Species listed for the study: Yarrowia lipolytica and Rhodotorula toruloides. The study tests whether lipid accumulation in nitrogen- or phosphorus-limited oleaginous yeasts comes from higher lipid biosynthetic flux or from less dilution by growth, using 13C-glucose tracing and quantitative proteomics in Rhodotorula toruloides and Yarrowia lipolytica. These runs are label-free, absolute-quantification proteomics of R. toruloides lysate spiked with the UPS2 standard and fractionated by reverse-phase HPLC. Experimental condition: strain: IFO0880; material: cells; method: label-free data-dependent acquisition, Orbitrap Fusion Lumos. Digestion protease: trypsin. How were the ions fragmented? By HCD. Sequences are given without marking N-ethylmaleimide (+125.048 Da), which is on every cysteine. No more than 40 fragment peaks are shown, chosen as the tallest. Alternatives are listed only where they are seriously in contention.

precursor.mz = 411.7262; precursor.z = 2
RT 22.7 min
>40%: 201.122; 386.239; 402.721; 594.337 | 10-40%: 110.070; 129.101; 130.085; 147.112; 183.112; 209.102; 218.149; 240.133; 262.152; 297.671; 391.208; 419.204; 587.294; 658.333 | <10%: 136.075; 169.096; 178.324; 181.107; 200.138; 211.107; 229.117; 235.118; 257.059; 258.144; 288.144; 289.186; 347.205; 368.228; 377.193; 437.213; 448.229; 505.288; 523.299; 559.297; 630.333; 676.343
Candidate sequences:
1. EVAHPAAK (prob. 0.99)
Monoisotopic mass: 821.4396 Da; Precursor error: -2.1 ppm; Matched intensity: 84%; Precursor neutral mass: 821.438 Da; Residues whose order the peaks leave open: none
Ions assigned: 110.070 is imm. H | 129.101 is y1-H2O | 130.085 is y1-NH3 | 147.112 is y1 | 169.096 is int. PA | 181.107 is int. AH-CO | 200.138 is y2-H2O | 201.122 is a2 | 209.102 is int. AH | 211.107 is b2-H2O | 218.149 is y2 | 229.117 is b2 | 235.118 is int. HP | 240.133 is int. PAA | 262.152 is y5²⁺ | 289.186 is y3 | 297.671 is y6²⁺ | 347.205 is y7²⁺ | 368.228 is y4-H2O | 377.193 is int. AHPA | 386.239 is y4 | 402.721 is prec-H2O²⁺ | 419.204 is b4-H2O | 437.213 is b4 | 523.299 is y5 | 587.294 is b6-H2O | 594.337 is y6 | 658.333 is b7-H2O | 676.343 is b7